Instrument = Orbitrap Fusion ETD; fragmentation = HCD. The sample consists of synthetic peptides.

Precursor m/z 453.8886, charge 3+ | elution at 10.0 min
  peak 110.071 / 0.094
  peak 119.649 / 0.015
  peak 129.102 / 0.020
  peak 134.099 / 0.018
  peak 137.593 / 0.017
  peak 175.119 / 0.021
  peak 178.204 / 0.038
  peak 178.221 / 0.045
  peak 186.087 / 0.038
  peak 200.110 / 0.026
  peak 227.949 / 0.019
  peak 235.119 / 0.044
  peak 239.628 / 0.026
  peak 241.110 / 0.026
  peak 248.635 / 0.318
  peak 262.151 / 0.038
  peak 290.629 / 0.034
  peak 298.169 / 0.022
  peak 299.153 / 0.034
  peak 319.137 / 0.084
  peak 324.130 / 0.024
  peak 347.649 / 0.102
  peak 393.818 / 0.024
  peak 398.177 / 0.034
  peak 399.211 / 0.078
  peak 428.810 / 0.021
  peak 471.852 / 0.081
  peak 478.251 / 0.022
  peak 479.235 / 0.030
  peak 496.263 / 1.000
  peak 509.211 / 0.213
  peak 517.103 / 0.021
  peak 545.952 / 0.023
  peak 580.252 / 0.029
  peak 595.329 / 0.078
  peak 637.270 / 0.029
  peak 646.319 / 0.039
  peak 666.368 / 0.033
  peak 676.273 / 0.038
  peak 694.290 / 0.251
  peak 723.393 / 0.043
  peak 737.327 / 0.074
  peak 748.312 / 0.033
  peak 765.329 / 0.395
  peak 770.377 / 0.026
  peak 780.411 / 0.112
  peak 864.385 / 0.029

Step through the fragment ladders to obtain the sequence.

Precursor neutral mass is 1358.644 Da (m/z 453.8886, charge state 3+).

From the C-terminus, the y series, with water plus one proton (19.018) as its origin:
y1 175.119: +156.101 = R
y2 262.151: +87.032 = S
y3 399.211: +137.060 = H
y4 496.263: +97.052 = P
y5 595.329: +99.066 = V
y6 666.368: +71.039 = A
y7 723.393: +57.025 = G
y8 780.411: +57.018 = G
Subtracting the last y ion from MH+: 579.24 = a gap, not read here

We read the b series from the N-terminus, starting from a proton (1.007):
b 324.130: +323.123 = a gap that may be H + W (this step gives no order)
b 509.211: +185.081 = a gap that may be A + N, or G + Q (this step gives no order)
b 580.252: +71.041 = A
b 637.270: +57.018 = G
b 694.290: +57.020 = G
b 765.329: +71.039 = A

What the steps support is (323.123 Da)(185.081 Da)AGGAVPHSR; they leave the rest open.

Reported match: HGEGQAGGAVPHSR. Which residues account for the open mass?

323.123: HGE, 323.123 by calculation
185.081: GQ, 185.080 by calculation
Calculated mass 1358.644 Da; observed 1358.644 Da.

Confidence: high
Ions assigned: imm H = 110.07, y1 = 175.12, int GQ = 186.09, y3 2+ = 200.11, int PH = 235.12, y4-H2O 2+ = 239.63, y4 2+ = 248.64, y2 = 262.15, b6 2+ = 290.63, y5 2+ = 298.17, b7 2+ = 319.14, b3 = 324.13, b8 2+ = 347.65, y3 = 399.21, y4-H2O = 478.25, y4-NH3 = 479.24, y4 = 496.26, b5 = 509.21, b6 = 580.25, y5 = 595.33, b7 = 637.27, y6 = 666.37, b8 = 694.29, y7 = 723.39, a9 = 737.33, b9 = 765.33, y8 = 780.41